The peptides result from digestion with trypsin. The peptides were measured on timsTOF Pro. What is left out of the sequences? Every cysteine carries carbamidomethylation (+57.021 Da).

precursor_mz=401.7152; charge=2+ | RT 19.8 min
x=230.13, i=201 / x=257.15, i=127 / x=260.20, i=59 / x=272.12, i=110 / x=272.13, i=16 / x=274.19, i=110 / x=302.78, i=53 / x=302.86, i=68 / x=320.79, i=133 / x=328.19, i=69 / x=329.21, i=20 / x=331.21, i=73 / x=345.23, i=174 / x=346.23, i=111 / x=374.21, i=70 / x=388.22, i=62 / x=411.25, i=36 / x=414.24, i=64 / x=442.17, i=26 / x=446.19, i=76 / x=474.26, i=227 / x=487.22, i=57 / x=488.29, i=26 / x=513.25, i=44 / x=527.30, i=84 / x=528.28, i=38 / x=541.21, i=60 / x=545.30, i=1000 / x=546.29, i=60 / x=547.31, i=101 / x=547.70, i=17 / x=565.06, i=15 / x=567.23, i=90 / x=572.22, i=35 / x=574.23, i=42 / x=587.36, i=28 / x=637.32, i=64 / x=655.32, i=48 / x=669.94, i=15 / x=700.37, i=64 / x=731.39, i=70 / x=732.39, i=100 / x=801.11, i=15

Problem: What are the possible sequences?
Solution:
1. AWAEAVR (almost certain)

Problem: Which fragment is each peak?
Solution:
y5 545.30
y4 474.26
a2 230.13
y3 345.23
int AEA 272.12
y2 274.19
y5-H2O 527.30
y6 731.39
y3-NH3 328.19
y5-NH3 528.28

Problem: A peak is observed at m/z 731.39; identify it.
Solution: m/z 731.39 is labelled y6, which refers to the last 6 residues (WAEAVR), charge 1+.